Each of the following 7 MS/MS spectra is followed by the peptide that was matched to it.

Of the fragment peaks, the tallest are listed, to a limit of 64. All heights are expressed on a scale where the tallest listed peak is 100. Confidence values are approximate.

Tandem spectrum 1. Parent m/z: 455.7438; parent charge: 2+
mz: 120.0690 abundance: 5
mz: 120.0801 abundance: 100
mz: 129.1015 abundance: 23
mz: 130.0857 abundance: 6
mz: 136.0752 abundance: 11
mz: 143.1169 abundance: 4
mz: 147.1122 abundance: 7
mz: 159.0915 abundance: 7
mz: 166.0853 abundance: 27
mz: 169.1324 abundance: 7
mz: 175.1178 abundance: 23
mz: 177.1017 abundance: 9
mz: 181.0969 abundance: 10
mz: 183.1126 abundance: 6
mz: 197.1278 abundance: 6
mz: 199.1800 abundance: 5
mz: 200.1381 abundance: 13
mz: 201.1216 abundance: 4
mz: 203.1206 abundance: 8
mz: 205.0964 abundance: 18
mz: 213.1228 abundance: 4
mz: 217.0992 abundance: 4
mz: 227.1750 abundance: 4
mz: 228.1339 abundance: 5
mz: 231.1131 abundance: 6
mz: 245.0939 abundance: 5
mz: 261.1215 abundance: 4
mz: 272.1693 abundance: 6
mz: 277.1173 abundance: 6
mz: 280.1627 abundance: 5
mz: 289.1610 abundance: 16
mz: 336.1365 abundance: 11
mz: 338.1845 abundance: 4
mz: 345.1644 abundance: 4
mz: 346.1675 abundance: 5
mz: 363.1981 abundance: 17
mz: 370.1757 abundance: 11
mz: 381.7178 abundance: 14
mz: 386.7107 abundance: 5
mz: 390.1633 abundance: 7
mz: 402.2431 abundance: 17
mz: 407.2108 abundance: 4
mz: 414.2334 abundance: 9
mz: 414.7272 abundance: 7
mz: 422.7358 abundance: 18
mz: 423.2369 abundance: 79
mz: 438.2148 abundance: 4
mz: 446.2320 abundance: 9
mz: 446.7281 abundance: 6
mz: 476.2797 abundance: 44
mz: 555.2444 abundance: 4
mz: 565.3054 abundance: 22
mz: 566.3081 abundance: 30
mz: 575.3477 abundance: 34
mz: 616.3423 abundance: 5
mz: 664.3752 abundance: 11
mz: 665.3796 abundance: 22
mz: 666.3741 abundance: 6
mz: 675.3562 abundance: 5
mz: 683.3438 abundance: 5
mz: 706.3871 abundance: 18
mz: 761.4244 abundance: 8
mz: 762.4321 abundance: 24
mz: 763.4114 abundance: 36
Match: FGMVISTR
Chance of being right: 99%
Other possibilities: nothing close
Error: -1.3 ppm; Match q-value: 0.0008; Protein's organism: Caenorhabditis elegans; Neutral mass: 909.473 Da
Interpreted peaks: 120.0801 (imm(F)), 175.1178 (y1), 177.1017 (a2), 205.0964 (b2), 336.1365 (b3), 346.1675 (y3-NH3), 363.1981 (y3), 476.2797 (y4), 575.3477 (y5), 706.3871 (y6), 763.4114 (y7)

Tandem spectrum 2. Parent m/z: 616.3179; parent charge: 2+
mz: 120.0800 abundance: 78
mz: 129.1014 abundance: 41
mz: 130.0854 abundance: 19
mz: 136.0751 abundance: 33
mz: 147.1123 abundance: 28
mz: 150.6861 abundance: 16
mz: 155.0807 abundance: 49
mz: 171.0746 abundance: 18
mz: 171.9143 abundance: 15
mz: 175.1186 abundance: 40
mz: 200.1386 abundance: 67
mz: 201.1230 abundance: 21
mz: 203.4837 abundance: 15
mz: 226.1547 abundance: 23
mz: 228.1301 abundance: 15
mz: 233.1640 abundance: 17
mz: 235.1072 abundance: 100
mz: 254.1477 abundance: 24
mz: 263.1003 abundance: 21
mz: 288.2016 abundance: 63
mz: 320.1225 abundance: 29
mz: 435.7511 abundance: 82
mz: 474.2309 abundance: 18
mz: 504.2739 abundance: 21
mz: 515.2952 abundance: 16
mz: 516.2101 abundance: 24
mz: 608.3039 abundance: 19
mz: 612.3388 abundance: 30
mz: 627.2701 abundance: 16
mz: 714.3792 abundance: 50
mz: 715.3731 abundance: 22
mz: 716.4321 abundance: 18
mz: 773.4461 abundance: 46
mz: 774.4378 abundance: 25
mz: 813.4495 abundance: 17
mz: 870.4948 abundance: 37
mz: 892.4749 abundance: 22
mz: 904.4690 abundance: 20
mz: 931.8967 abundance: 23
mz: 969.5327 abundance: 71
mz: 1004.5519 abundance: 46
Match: (-17.03)-QYSPGVLTDLR
Chance of being right: 99%
Other possibilities: nothing close
Error: -2.6 ppm; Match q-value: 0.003; Protein's organism: Caenorhabditis elegans; Neutral mass: 1230.621 Da
Interpreted peaks: 136.0751 (imm(Y)), 175.1186 (y1), 254.1477 (int PGV), 288.2016 (y2), 435.7511 (y8^2), 504.2739 (y4), 516.2101 (b5), 716.4321 (y6), 773.4461 (y7), 870.4948 (y8)

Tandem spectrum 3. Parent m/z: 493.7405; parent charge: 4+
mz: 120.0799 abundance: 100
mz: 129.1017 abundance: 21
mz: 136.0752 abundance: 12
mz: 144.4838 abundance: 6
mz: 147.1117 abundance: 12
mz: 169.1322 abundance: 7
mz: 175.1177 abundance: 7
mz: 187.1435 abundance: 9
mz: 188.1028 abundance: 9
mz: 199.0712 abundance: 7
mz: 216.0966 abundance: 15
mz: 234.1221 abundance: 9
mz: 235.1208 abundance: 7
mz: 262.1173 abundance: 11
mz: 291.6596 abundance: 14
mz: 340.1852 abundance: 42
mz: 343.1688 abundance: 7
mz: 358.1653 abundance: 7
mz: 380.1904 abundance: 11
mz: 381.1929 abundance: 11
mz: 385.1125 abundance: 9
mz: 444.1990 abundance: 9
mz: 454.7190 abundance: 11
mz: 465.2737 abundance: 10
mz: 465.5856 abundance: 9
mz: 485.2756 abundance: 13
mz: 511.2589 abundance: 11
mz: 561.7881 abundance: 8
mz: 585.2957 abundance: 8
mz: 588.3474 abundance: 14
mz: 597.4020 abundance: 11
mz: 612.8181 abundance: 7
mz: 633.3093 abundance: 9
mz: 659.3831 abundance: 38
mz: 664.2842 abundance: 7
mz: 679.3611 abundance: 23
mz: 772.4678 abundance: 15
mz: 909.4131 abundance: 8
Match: QASAAGGFNFLNDPHAQAR
Chance of being right: 90%
Other possibilities: nothing close
Error: -0.9 ppm; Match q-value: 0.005; Protein's organism: Caenorhabditis elegans; Neutral mass: 1970.933 Da
Interpreted peaks: 120.0799 (imm(F)), 175.1177 (y1), 234.1221 (int FN-CO), 262.1173 (int FN), 291.6596 (y5^2), 340.1852 (y6^2), 358.1653 (b4), 454.7190 (y8^2), 511.2589 (y9^2), 633.3093 (y11-NH3^2), 679.3611 (y6)

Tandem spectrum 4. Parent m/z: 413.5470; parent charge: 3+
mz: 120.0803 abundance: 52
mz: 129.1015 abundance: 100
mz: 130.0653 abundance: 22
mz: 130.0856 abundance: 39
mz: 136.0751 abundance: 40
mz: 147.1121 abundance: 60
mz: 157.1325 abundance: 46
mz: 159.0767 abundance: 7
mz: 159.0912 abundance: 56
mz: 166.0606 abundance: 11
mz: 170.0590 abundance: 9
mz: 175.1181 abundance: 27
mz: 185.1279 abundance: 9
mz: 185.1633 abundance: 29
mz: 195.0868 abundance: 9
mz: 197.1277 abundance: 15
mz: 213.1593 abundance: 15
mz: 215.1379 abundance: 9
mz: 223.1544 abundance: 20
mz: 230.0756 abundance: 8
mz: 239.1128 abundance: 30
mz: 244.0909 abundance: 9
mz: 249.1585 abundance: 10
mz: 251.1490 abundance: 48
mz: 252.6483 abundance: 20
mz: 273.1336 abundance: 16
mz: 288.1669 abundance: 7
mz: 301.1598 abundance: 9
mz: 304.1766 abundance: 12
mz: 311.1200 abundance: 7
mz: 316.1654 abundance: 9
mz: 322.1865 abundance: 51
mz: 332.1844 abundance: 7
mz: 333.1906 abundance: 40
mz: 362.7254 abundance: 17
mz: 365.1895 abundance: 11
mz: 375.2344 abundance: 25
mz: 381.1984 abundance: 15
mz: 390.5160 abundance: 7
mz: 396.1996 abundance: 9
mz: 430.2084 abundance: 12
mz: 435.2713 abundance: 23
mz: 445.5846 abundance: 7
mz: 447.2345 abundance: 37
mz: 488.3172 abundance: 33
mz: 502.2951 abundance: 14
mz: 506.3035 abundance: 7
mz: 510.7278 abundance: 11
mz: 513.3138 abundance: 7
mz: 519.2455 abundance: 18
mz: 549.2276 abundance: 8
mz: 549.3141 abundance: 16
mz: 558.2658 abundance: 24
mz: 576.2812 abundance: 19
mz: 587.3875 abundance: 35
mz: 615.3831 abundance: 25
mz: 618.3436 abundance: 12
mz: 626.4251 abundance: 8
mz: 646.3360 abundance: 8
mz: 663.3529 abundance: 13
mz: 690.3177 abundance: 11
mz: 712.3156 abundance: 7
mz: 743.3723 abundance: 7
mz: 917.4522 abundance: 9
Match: AIHLNNENWK
Chance of being right: 99%
Other possibilities: nothing close
Error: -1.0 ppm; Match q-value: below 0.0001; Protein's organism: Caenorhabditis elegans; Neutral mass: 1237.619 Da
Interpreted peaks: 129.1015 (y1-H2O), 130.0856 (y1-NH3), 147.1121 (y1), 157.1325 (a2), 159.0912 (imm(W)), 185.1279 (b2), 304.1766 (b3-H2O), 316.1654 (y2-NH3), 322.1865 (b3), 332.1844 (b6^2), 333.1906 (y2), 365.1895 (int HLN), 430.2084 (y3-NH3), 435.2713 (b4), 447.2345 (y3), 519.2455 (y8-NH3^2), 549.3141 (b5), 558.2658 (y4-H2O), 576.2812 (y4), 646.3360 (b6-NH3), 663.3529 (b6), 690.3177 (y5), 917.4522 (y7)

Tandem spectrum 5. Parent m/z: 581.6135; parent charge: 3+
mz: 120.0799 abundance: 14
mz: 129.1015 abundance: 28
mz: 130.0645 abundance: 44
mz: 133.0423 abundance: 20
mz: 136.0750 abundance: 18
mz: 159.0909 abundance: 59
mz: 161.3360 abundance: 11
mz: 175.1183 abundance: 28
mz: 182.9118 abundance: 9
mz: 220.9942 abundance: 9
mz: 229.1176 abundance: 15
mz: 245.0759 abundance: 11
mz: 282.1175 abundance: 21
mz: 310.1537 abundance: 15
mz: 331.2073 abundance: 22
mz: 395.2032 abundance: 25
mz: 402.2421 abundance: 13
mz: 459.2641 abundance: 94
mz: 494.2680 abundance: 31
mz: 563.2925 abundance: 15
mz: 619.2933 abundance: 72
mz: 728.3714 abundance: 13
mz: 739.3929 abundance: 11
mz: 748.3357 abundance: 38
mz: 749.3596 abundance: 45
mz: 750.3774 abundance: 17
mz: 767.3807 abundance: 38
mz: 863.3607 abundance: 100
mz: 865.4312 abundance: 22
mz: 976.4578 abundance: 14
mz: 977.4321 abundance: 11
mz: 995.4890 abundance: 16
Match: SGHLVSWLDEC(+57.02)GAGVR
Chance of being right: 99%
Other possibilities: nothing close
Error: -1.1 ppm; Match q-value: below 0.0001; Protein's organism: Caenorhabditis elegans; Neutral mass: 1741.819 Da
Interpreted peaks: 133.0423 (imm(C(cam))), 159.0909 (imm(W)), 175.1183 (y1), 229.1176 (int LD), 245.0759 (int DE), 282.1175 (b3), 310.1537 (y6^2), 331.2073 (y3), 395.2032 (b4), 402.2421 (y4), 459.2641 (y5), 494.2680 (b5), 563.2925 (b6-H2O), 619.2933 (y6), 748.3357 (y7), 749.3596 (b7-H2O), 767.3807 (b7), 863.3607 (y8), 976.4578 (y9), 995.4890 (b9)

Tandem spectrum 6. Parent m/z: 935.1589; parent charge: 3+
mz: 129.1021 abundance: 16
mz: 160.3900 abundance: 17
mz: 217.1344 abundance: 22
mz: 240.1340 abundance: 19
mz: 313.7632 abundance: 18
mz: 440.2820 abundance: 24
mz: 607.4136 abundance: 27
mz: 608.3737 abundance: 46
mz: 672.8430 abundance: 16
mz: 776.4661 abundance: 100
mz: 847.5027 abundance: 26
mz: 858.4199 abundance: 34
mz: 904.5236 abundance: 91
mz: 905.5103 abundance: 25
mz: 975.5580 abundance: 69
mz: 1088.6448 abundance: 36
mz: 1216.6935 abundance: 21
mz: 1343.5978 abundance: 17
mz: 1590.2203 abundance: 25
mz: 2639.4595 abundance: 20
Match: QKPAAM(+15.99)SQPSPFGPFGALAGAPAPAPVPK
Chance of being right: 90%
Other possibilities: nothing close
Error: +0.8 ppm; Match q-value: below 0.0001; Protein's organism: Caenorhabditis elegans; Neutral mass: 2802.455 Da
Interpreted peaks: 129.1021 (y1-H2O), 240.1340 (b2-NH3), 440.2820 (y4), 608.3737 (y6), 776.4661 (y8), 847.5027 (y9), 858.4199 (b8), 904.5236 (y10), 975.5580 (y11), 1088.6448 (y12), 1216.6935 (y14)

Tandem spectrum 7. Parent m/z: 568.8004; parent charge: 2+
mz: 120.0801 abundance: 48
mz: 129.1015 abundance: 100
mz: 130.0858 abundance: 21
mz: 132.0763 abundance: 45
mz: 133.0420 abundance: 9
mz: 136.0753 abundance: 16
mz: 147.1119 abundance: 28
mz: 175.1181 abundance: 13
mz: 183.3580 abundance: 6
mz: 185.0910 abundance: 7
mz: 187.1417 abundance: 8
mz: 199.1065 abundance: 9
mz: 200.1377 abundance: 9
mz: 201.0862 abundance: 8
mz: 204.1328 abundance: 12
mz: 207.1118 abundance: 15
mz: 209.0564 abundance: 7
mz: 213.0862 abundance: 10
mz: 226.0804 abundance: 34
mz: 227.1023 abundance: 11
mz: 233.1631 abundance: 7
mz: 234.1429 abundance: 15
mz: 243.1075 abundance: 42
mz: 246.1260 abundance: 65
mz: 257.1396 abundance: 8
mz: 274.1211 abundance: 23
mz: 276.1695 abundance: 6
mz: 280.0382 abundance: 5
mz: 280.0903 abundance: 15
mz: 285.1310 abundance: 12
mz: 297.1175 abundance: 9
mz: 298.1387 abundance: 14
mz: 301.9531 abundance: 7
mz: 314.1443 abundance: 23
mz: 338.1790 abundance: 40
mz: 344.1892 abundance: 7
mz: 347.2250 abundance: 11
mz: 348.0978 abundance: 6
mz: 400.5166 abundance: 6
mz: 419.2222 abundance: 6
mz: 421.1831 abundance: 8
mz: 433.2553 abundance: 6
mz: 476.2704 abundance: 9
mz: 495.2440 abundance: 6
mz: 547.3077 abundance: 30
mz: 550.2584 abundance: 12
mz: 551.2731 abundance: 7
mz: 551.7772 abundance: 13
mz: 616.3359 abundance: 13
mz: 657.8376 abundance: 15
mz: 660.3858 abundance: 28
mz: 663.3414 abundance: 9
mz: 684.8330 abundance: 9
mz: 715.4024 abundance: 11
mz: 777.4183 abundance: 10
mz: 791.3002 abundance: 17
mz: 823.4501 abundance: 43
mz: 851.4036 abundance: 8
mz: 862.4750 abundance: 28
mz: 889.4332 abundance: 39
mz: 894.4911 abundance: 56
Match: NQAYLAELSK
Chance of being right: 99%
Other possibilities: nothing close
Error: -1.0 ppm; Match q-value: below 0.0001; Protein's organism: Caenorhabditis elegans; Neutral mass: 1135.586 Da
Interpreted peaks: 129.1015 (y1-H2O), 130.0858 (y1-NH3), 136.0753 (imm(Y)), 147.1119 (y1), 226.0804 (b2-NH3), 234.1429 (y2), 243.1075 (b2), 297.1175 (b3-NH3), 314.1443 (b3), 347.2250 (y3), 476.2704 (y4), 547.3077 (y5), 660.3858 (y6), 823.4501 (y7), 894.4911 (y8)

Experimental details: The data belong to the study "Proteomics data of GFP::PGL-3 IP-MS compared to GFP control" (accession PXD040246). The biological source of the sample is Caenorhabditis elegans. Recorded for this sample: material: embryos; treatment: heat stress (26 °C); extract: GFP-Trap immunoprecipitation. Digestion enzyme: trypsin. Which instrument and fragmentation? Orbitrap Exploris 480 and HCD.